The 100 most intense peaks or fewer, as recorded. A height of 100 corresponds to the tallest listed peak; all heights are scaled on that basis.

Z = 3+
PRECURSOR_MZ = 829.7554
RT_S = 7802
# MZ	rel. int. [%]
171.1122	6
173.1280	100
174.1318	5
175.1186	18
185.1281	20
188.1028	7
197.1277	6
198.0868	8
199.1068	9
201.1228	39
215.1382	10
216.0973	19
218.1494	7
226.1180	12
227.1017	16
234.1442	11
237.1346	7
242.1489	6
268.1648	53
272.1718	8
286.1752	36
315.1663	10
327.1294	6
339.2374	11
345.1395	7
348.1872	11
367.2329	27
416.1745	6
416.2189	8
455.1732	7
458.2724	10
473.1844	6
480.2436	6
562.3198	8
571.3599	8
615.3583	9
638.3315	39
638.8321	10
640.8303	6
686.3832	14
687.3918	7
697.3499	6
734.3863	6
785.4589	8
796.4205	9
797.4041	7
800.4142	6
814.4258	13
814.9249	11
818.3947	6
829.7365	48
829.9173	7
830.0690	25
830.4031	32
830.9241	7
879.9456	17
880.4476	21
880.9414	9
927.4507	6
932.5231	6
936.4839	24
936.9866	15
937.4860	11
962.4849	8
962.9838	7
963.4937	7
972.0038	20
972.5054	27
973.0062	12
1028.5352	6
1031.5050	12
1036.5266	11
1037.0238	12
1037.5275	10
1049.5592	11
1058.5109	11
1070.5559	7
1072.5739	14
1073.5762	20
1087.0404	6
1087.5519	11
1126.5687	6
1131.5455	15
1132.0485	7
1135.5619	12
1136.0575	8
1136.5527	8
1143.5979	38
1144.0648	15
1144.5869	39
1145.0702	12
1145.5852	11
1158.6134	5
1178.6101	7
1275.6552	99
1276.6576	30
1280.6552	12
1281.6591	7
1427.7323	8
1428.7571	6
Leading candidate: TVNTEALMTVFHPQNLETLNSK (99%)
Formula: C108H175N29O36S; Theoretical neutral mass: 2486.2475 Da; Precursor mass error: -1.3 ppm; Explained intensity: 38%; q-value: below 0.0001; Taxon: Homo sapiens; Stretches of unproven order: T1-V2, T9-V10, P13-E17, T18-L19, S21-K22
Peaks accounted for: [(173.1280, "a2"), (174.1318, "a2 M+1"), (201.1228, "b2"), (234.1442, "y2"), (315.1663, "b3"), (327.1294, "internal-NTE-H2O"), (345.1395, "internal-NTE"), (348.1872, "y3"), (416.1745, "internal-NTEA"), (416.2189, "b4"), (562.3198, "y5"), (640.8303, "y11 2+"), (814.4258, "y14 2+"), (814.9249, "y14 2+ M+1"), (879.9456, "y15 2+"), (880.4476, "y15 2+ M+1"), (880.9414, "y15 2+ M+2"), (936.4839, "y16 2+"), (936.9866, "y16 2+ M+1"), (937.4860, "y16 2+ M+2"), (972.0038, "y17 2+"), (972.5054, "y17 2+ M+1"), (973.0062, "y17 2+ M+2"), (1028.5352, "y9-H2O"), (1036.5266, "y18 2+"), (1037.0238, "y18 2+ M+1"), (1037.5275, "y18 2+ M+2"), (1087.0404, "y19 2+"), (1126.5687, "y10-NH3"), (1135.5619, "y20-NH3 2+"), (1136.0575, "y20-NH3 2+ M+1"), (1136.5527, "y20-NH3 2+ M+2"), (1143.5979, "y10"), (1144.0648, "y20 2+"), (1280.6552, "y11"), (1281.6591, "y11 M+1"), (1427.7323, "y12")]
Likely interfering peptide: ALTVPELTQQVFDAK, 2+, precursor 830.45. Ions: b2 185.1281, y2 218.1494, b3 286.1752, y4 480.2436, y9 1049.5592, y10 1178.6101, y11 1275.6552

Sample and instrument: Species listed for the study: Homo sapiens and Mus musculus. The digest was prepared with trypsin. Instrument | Q Exactive.